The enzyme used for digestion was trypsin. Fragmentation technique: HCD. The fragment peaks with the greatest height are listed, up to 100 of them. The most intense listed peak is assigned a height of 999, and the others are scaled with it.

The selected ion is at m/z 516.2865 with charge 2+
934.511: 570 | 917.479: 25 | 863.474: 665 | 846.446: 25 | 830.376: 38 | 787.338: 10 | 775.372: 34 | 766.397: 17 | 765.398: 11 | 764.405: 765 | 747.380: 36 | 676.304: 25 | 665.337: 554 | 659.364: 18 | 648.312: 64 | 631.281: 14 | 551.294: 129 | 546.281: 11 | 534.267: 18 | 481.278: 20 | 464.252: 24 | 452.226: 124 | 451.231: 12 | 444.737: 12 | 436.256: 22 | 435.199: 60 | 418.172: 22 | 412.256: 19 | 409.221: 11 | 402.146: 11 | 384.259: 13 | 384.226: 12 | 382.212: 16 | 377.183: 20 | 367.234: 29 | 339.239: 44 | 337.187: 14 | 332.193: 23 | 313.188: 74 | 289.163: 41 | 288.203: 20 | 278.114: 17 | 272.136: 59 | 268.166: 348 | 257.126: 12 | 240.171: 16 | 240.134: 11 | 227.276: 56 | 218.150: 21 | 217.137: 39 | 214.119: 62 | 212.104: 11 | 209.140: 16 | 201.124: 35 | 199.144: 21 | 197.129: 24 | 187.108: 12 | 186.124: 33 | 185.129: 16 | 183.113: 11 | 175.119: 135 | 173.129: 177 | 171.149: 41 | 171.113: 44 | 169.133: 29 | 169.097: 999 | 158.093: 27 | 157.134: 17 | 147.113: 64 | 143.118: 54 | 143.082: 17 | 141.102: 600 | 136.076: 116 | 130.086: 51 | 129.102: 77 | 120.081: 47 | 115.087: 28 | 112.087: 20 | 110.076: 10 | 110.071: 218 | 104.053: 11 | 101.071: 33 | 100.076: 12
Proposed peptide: PAVVNVYNR
Certainty: confident
Also possible: none
Chemical formula: C46H74N14O13; Precursor error: +2.4 ppm; Share of listed intensity explained: 81%; Neutral mass: 1030.558 Da; Cleavage: one end was not made by the enzyme
Assignments: 112.09 imm(R-NH3), 136.08 imm(Y), 141.10 a2, 143.12 AV-CO internal, 158.09 y1-NH3, 169.10 b2, 171.11 AV internal, 171.15 VV-CO internal, 175.12 y1, 186.12 VN-CO internal, 199.14 VV internal, 214.12 VN internal, 240.17 a3, 268.17 b3, 272.14 y2-NH3, 278.11 YN internal, 289.16 y2, 313.19 VVN internal, 339.24 a4, 367.23 b4, 377.18 NVY internal, 384.23 AVVN internal, 412.26 VVNV internal, 435.20 y3-NH3, 452.23 y3, 464.25 b5-NH3, 481.28 b5, 534.27 y4-NH3, 551.29 y4, 648.31 y5-NH3, 665.34 y5, 747.38 y6-NH3, 764.41 y6, 846.45 y7-NH3, 863.47 y7, 917.48 y8-NH3, 934.51 y8